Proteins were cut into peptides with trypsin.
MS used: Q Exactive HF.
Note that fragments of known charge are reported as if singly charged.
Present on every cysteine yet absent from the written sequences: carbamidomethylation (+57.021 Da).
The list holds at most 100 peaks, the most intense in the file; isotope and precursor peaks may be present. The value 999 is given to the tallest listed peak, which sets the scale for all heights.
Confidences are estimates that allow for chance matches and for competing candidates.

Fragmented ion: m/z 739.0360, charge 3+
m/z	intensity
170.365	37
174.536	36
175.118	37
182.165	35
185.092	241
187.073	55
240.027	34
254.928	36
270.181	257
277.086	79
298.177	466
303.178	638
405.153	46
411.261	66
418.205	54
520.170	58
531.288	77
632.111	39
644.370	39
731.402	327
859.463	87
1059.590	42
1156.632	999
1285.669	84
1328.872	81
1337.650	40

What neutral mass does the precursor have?
It comes to 2214.086 Da, via (m/z − 1.00728) × 3.

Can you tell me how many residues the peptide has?
Residue count: 20.

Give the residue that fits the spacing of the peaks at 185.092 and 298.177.
They sit 113.085 apart, and that matches leucine or isoleucine (L/I) (residue mass 113.084).

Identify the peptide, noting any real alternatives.
1. [Acetyl]-AAILDADAM[Oxidation]EPSLQSLLDQR (confidence 0.99)

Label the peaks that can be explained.
y1 (175.118), y2 (303.178), y3 (418.205), y4 (531.288), y5 (644.370), y6 (731.402), y7 (859.463), y9 (1059.590), y10 (1156.632), y11 (1285.669), b2 (185.092), b3 (298.177), b4 (411.261), a3 (270.181), internal DA (187.073), internal M[Oxidation]E (277.086)

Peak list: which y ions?
y1, y2, y3, y4, y5, y6, y7, y9, y10 and y11.

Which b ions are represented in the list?
b2, b3 and b4.

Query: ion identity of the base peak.
m/z 1156.632 is labelled y10, which refers to the last 10 residues (PSLQSLLDQR), charge 1+.

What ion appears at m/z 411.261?
The signal at m/z 411.261 corresponds to b4, namely the first 4 residues (AAIL), charge 1+.